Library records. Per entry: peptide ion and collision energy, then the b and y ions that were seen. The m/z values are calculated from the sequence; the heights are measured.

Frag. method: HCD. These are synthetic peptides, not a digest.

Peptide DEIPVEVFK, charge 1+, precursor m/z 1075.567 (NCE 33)
147.113: 10 y1
245.077: 36 b2
294.181: 25 y2
358.161: 21 b3
393.250: 26 y3
455.214: 14 b4
522.292: 31 y4
554.282: 6 b5
621.361: 3 y5
683.325: 17 b6
718.413: 100 y6
782.393: 12 b7
831.497: 9 y7
929.461: 1 b8
960.540: 3 y8

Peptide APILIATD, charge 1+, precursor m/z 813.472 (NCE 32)
169.097: 21 b2
235.092: 7 y2
282.181: 62 b3
306.130: 3 y3
395.265: 100 b4
508.349: 35 b5
579.386: 13 b6
680.434: 2 b7

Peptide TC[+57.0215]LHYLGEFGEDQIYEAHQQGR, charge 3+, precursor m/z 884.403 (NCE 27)
175.119: 5 y1
232.140: 8 y2
262.086: 21 b2
313.162: 7 y5++
348.680: 4 y6++
360.199: 8 y3
375.170: 6 b3
488.258: 30 y4
494.733: 41 y8++
512.229: 38 b4
551.275: 5 y9++
615.305: 7 y10++
625.316: 29 y5
654.290: 6 b11++
672.818: 8 y11++
675.292: 46 b5
696.354: 41 y6
711.803: 28 b12++
765.850: 6 y13++
775.833: 36 b13++
788.376: 40 b6
825.396: 42 y7
832.375: 27 b14++
839.384: 26 y14++
903.906: 7 y15++
932.416: 68 y16++
974.440: 21 b8
988.460: 100 y8
988.958: 54 y17++
1070.490: 67 y18++
1101.544: 17 y9
1121.508: 9 b9
1139.020: 35 y19++
1178.530: 8 b10
1307.573: 6 b11
1422.599: 8 b12
1550.658: 7 b13